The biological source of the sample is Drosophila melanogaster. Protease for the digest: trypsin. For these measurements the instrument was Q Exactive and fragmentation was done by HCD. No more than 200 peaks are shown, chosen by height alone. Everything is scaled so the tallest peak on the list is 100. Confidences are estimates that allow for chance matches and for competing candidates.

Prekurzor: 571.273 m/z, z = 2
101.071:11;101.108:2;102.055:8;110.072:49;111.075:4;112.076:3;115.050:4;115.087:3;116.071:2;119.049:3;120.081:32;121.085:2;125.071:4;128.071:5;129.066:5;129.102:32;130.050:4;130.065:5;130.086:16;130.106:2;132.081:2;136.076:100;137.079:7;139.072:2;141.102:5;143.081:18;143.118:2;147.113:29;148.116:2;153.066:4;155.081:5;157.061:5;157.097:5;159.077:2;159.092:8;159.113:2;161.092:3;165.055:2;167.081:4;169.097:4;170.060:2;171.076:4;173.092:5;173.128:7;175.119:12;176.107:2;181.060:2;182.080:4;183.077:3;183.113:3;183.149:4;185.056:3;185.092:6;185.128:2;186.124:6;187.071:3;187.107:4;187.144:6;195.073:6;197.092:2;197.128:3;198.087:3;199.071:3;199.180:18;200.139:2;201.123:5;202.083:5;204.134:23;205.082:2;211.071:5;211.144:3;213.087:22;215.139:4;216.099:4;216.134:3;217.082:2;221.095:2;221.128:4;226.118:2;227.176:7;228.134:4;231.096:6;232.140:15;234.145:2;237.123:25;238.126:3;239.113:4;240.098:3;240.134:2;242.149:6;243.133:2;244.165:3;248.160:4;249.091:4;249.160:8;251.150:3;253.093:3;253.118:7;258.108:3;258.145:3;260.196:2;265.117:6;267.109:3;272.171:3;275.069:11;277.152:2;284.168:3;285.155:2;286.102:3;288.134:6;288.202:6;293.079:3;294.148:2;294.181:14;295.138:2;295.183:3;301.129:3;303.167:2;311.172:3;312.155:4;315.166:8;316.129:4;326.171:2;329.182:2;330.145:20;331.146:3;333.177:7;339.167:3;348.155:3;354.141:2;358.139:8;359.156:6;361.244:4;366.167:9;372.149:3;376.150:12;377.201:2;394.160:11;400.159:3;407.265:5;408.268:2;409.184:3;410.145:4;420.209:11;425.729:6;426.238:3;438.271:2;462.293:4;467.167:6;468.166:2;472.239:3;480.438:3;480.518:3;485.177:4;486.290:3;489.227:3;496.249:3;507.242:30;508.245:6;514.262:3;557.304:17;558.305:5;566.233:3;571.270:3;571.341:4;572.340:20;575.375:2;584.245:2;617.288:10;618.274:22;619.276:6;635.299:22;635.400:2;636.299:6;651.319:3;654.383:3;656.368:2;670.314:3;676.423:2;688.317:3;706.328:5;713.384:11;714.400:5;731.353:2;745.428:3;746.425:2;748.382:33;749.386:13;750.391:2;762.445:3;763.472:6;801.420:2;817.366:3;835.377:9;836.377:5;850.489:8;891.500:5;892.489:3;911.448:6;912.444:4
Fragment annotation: 147.113 (y1 +K), 204.134 (y2 +G), 333.177 (y3 +E), 420.209 (y4 +S), 748.382 (y7 +LQS), 911.448 (y8 +Y), 130.050 (b1 +[Acetyl]-S), 231.096 (b2 +T), 394.160 (b3 +Y), 507.242 (b4 +L), 635.299 (b5 +Q), 129.102 (y1-H2O), 130.086 (y1-NH3), 186.124 (y2-H2O), 187.107 (y2-NH3), 315.166 (y3-H2O), 731.353 (y7-NH3), 213.087 (b2-H2O), 376.150 (b3-H2O), 617.288 (b5-H2O), 618.274 (b5-NH3), 102.055 (a1), 366.167 (a3), 571.270 (prec^2+), 311.172 (LQS-H2O internal), 329.182 (LQS internal), 101.071 (immonium Q), 101.108 (immonium K), 136.076 (immonium Y), 137.079 (immonium Y 13C), 148.116 (y1 13C), 508.245 (b4 13C), 619.276 (b5-NH3 13C), 636.299 (b5 13C), 749.386 (y7 13C), 750.391 (y7 13C2), 912.444 (y8 13C)
Match: [Acetyl]-STYLQSSEGK (firm, 99%)
Modified residues: acetylation on the N-terminus
From protein: Partner of Y14 and mago (Pym, P82804)
Position in protein: 2-11
Organism: Drosophila melanogaster
Precursor neutral mass: 1140.531 Da
Order not shown by the fragments: none